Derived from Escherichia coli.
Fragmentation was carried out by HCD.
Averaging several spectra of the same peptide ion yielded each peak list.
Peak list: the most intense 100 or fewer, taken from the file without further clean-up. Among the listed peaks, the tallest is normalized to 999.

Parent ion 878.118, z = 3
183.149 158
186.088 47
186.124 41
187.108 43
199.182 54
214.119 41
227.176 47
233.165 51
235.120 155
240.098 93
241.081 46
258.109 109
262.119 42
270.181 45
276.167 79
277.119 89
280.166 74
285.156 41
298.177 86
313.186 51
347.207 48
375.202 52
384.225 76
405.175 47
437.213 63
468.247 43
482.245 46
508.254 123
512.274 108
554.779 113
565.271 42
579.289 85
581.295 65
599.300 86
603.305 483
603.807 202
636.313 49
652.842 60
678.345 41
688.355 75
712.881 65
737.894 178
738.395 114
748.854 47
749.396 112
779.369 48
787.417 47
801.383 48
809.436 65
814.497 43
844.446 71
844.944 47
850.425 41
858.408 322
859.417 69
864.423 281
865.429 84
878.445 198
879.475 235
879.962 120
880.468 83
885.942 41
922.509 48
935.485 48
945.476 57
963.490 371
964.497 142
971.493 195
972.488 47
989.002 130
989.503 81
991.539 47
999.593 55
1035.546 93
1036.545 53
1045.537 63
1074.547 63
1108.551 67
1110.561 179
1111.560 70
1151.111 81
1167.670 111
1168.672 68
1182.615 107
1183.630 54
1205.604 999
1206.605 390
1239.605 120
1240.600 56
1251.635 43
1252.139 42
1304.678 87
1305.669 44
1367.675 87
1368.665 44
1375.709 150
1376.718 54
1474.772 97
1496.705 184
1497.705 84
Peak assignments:
ion	m/z
a2	187.11
internal-VVA	270.18
y2	276.17
internal-SPL-18	280.17
internal-SPL	298.18
b5	512.27
y10^2+	554.78
y11^2+	603.31
y11^2+ isotope	603.81
y7	801.38
y8	858.41
y8 isotope	859.42
y9	971.49
y9 isotope	972.49
y10	1108.55
y11	1205.60
y11 isotope	1206.61
Peptide: VDSPLLSM[+15.9949]AN[+0.9840]VVALPHIGSATHETR, good, 90%
Modifications: oxidation on M8 and deamidation on N10 | Chemical formula: C113H186N32O38S | Calculated monoisotopic mass: 2631.3327 Da | Explained intensity: 33%